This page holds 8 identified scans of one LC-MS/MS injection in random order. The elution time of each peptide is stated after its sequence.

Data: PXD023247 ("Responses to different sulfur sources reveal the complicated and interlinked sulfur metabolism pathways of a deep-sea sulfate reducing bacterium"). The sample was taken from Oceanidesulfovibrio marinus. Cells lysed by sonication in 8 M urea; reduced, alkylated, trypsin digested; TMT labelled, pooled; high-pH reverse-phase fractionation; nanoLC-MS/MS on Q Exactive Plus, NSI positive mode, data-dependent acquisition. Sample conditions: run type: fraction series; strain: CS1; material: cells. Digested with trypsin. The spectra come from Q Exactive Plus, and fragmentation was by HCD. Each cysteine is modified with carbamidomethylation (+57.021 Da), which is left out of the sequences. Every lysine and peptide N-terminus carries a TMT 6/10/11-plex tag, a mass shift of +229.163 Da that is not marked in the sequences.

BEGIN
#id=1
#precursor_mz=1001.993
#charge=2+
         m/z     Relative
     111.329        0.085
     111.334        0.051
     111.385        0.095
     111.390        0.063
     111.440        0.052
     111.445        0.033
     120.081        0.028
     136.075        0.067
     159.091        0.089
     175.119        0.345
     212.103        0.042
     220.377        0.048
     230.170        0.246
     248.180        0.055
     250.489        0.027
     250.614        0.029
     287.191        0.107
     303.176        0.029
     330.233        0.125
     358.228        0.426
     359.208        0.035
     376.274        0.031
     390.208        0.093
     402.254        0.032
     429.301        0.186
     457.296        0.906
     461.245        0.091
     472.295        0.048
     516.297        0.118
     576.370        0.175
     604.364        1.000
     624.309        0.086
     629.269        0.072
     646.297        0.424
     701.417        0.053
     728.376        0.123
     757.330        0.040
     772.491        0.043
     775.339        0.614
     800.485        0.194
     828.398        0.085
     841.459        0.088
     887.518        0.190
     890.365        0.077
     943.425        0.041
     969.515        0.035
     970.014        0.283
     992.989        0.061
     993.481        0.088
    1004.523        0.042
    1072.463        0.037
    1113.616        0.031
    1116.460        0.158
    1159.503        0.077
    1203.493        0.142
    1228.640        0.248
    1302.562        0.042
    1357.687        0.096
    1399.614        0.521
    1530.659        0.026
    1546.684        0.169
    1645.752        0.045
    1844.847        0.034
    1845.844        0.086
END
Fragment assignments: 120.08 immonium F, 175.12 y1, 212.10 internal PN, 230.17 tag ion, 287.19 b1, 330.23 a2, 358.23 b2, 429.30 a3, 457.30 b3, 576.37 a4, 604.36 b4, 629.27 y5-NH3, 646.30 y5, 701.42 b5, 757.33 y6-H2O, 772.49 a6, 775.34 y6, 800.49 b6, 887.52 b7, 890.37 y7, 992.99 prec-H2O++, 993.48 prec-NH3++, 1113.62 b9, 1116.46 y9, 1203.49 y10, 1228.64 b10, 1302.56 y11, 1357.69 b11, 1399.61 y12, 1546.68 y13, 1645.75 y14
Suggested sequence: GAVFPVSPEDEPNMER (confidence 99%)
RT: 37.1 min

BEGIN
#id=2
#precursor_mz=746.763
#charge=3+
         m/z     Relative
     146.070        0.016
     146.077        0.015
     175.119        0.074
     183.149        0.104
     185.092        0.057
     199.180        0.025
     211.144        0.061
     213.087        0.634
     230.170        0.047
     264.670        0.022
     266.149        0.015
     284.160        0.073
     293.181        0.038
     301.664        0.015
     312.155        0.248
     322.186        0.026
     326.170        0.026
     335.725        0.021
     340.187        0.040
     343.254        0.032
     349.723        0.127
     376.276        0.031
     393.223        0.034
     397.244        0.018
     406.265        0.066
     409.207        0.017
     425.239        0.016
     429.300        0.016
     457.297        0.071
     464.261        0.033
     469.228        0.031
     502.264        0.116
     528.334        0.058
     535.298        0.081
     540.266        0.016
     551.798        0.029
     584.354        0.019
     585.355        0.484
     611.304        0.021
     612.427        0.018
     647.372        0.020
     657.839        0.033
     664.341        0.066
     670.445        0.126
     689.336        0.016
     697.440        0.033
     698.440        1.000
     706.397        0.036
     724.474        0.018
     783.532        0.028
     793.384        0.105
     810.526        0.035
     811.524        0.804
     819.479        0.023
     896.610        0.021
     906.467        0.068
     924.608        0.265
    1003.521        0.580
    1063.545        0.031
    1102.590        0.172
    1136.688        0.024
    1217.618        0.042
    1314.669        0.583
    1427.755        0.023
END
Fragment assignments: 175.12 y1, 183.15 internal IP-CO, 185.09 internal PD-CO, 211.14 internal IP, 213.09 internal PD, 230.17 tag ion, 312.16 internal PDV, 322.19 y2, 326.17 internal IPD, 340.19 internal PLE, 393.22 y3, 409.21 internal PDVP, 425.24 internal IPDV, 429.30 a3, 457.30 b3, 464.26 y4, 469.23 internal PLEE, 502.26 y9++, 528.33 b4, 535.30 y5, 540.27 internal PLEEA, 551.80 y10++, 585.36 b5, 611.30 internal PLEEAA, 657.84 y12++, 664.34 y6, 670.45 a6, 698.44 b6, 783.53 a7, 793.38 y7, 811.52 b7, 896.61 a8, 906.47 y8, 924.61 b8, 1003.52 y9, 1102.59 y10, 1136.69 b10, 1217.62 y11, 1314.67 y12, 1427.76 y13
Suggested sequence: AGVAGIIIPDVPLEEAAAFR (confidence 99%)
RT: 57.0 min

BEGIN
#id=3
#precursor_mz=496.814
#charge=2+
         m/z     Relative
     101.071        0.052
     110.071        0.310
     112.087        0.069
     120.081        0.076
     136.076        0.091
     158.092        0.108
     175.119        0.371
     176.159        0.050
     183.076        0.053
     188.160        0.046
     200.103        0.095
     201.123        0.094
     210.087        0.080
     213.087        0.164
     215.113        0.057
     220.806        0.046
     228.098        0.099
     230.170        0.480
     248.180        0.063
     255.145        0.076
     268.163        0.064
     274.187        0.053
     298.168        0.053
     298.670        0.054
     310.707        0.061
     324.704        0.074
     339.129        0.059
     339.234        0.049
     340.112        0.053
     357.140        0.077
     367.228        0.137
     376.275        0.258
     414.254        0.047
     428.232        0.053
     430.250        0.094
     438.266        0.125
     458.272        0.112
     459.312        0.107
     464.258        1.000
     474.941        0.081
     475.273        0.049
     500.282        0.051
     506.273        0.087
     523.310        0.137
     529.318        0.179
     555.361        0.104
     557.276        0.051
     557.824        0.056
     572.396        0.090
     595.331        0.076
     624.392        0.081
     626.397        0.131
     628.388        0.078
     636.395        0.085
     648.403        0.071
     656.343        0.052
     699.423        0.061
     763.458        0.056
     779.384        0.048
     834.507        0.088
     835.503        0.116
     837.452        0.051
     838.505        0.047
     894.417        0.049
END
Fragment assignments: 110.07 immonium H, 112.09 immonium R-NH3, 158.09 y1-NH3, 175.12 y1, 215.11 y2-NH3, 230.17 tag ion, 324.70 b4++, 339.23 a1, 367.23 b1, 438.27 b2, 555.36 y5, 626.40 y6, 648.40 b4
Suggested sequence: HAPIIGR (confidence 95%)
RT: 14.7 min

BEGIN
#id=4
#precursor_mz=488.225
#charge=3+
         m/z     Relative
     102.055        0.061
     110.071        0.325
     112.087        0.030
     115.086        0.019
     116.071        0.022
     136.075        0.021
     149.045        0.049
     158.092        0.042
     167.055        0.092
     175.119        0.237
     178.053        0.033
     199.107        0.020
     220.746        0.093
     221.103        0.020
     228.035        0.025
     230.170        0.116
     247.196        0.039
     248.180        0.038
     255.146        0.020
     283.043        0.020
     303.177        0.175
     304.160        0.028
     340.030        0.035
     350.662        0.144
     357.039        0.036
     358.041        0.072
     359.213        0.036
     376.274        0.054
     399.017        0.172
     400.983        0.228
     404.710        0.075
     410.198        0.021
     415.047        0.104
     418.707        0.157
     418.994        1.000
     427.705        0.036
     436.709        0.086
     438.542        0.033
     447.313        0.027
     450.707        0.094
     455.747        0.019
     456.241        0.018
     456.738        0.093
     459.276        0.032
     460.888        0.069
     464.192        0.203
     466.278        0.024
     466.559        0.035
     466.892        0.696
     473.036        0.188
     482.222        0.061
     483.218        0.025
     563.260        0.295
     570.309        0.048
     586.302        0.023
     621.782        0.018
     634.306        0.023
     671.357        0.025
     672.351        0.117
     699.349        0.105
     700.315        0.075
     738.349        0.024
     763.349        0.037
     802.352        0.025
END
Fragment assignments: 102.06 immonium E, 110.07 immonium H, 112.09 immonium R-NH3, 158.09 y1-NH3, 175.12 y1, 230.17 tag ion, 304.16 y2, 350.66 y5++, 359.21 b1, 450.71 b5++, 459.28 a2, 464.19 y3, 466.89 prec-CH4SO+++, 482.22 prec-H2O+++, 563.26 y4, 570.31 b3-CH4SO, 634.31 b3, 699.35 b4-CH4SO, 700.32 y5, 763.35 b4
Suggested sequence: EQM[Oxidation]EHVCER (confidence 99%)
RT: 5.4 min

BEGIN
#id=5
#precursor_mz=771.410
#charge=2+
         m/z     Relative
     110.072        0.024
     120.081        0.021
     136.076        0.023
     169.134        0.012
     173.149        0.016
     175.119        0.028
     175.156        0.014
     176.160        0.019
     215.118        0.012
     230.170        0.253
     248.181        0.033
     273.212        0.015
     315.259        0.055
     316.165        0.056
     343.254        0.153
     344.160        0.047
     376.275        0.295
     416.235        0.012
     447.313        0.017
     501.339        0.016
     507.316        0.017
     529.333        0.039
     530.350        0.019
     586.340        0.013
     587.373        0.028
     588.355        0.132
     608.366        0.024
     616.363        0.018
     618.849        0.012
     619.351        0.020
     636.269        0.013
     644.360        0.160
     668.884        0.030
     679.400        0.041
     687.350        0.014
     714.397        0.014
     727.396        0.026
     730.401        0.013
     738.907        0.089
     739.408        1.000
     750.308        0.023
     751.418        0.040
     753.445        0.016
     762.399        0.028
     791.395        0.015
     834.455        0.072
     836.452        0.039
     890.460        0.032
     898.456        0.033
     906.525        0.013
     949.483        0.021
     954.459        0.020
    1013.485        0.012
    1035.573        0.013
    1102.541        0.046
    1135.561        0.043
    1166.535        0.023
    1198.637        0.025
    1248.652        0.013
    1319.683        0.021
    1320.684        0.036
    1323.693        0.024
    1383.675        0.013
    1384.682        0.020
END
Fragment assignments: 136.08 immonium Y, 230.17 tag ion, 315.26 a1, 343.25 b1, 376.28 y1, 501.34 a2, 529.33 b2, 588.36 y3, 616.36 a3, 644.36 b3, 727.40 b4-CH4SO, 739.41 prec-CH4SO++, 751.42 y4, 762.40 prec-H2O++, 791.40 b4, 834.46 y5-CH4SO, 890.46 b5-CH4SO, 898.46 y5, 949.48 y6-CH4SO, 954.46 b5, 1013.49 y6, 1102.54 b7-CH4SO, 1135.56 y7-CH4SO, 1166.54 b7
Suggested sequence: LWDM[Oxidation]YPDK (confidence 99%)
RT: 38.4 min

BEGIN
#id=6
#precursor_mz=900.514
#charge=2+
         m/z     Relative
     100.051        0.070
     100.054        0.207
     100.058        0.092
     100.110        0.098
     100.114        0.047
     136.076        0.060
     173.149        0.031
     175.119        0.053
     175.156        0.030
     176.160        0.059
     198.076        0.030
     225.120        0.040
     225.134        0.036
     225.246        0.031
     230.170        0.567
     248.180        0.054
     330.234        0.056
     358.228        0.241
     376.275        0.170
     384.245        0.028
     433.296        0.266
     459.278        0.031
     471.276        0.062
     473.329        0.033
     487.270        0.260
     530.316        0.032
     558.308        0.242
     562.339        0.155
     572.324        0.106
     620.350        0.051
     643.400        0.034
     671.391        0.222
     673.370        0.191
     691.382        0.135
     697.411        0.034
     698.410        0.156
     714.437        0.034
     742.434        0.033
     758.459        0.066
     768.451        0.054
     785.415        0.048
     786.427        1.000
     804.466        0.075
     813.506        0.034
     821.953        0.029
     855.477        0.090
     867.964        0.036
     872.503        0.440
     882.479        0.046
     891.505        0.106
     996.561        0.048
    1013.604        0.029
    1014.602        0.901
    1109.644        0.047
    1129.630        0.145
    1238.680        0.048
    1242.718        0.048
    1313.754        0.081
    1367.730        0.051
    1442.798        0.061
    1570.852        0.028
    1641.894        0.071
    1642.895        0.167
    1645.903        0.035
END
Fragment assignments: 230.17 tag ion, 330.23 a1, 358.23 b1, 376.28 y1, 433.30 y2, 459.28 y6++, 487.27 b2, 530.32 a3, 558.31 b3, 562.34 y3, 643.40 a4, 671.39 b4, 673.37 y4-H2O, 691.38 y4, 786.43 b5, 804.47 y5, 891.51 prec-H2O++, 996.56 b7, 1014.60 y7, 1109.64 b8, 1129.63 y8, 1238.68 b9, 1242.72 y9, 1313.75 y10, 1367.73 b10, 1442.80 y11
Suggested sequence: QEAIDPLLEEGK (confidence 99%)
RT: 39.7 min

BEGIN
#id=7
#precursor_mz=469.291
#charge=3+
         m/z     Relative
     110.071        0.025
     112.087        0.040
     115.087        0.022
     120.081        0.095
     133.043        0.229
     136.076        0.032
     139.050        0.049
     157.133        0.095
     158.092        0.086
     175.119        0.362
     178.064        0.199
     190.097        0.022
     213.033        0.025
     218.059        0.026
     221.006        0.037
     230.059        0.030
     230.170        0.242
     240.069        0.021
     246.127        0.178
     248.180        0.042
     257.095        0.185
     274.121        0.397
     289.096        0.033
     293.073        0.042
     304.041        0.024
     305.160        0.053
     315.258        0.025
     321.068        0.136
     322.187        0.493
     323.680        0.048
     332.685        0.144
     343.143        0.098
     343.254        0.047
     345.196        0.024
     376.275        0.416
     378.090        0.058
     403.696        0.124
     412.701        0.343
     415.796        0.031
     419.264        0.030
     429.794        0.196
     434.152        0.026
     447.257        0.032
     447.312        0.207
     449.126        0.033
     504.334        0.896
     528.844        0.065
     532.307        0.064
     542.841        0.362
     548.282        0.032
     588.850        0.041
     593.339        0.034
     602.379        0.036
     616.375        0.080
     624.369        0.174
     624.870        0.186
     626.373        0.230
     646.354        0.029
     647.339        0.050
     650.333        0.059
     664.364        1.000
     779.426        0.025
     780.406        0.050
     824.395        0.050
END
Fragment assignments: 112.09 immonium R-NH3, 120.08 immonium F, 158.09 y1-NH3, 175.12 y1, 230.17 tag ion, 305.16 y2-NH3, 315.26 a1, 322.19 y2, 343.25 b1, 429.79 b4++, 532.31 y7++, 542.84 b6++, 548.28 y4, 616.38 b7++
Suggested sequence: LASKPEFR (confidence 95%)
RT: 25.2 min

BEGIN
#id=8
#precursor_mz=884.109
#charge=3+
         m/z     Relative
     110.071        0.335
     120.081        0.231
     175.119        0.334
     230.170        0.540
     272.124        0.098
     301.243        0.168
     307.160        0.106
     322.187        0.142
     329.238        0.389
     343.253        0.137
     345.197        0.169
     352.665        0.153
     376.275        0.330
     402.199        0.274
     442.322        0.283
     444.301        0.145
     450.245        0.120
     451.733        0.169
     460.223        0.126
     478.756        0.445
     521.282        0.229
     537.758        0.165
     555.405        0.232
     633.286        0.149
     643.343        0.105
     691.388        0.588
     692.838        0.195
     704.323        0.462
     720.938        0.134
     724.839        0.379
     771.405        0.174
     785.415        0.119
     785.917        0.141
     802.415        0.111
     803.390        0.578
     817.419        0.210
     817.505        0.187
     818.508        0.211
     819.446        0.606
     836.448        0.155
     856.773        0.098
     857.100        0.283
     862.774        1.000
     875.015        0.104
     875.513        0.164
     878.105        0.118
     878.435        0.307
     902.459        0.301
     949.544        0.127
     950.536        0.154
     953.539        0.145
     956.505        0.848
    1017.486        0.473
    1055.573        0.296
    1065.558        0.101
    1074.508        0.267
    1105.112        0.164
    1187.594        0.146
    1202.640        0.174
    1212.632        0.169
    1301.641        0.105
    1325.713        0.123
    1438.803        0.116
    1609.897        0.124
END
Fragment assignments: 110.07 immonium H, 120.08 immonium F, 175.12 y1, 230.17 tag ion, 272.12 internal VDG, 322.19 y2, 345.20 b1, 450.25 y3, 478.76 y8++, 521.28 y4, 633.29 b4, 691.39 y6, 704.32 b5, 785.42 y14-CH4SO++, 785.92 y14-CH4SO++ 13C, 802.42 y7-NH3, 803.39 b6, 817.42 y14++, 819.45 y7, 862.77 prec-CH4SO+++, 878.11 prec-H2O+++, 878.44 prec-NH3+++, 902.46 b7, 956.51 y8, 1017.49 b8, 1055.57 y9, 1074.51 b9, 1187.59 b10, 1202.64 y10, 1301.64 b11
Suggested sequence: DAGCAVVDGLNM[Oxidation]FVHQGLAQFR (confidence 99%)
RT: 55.0 min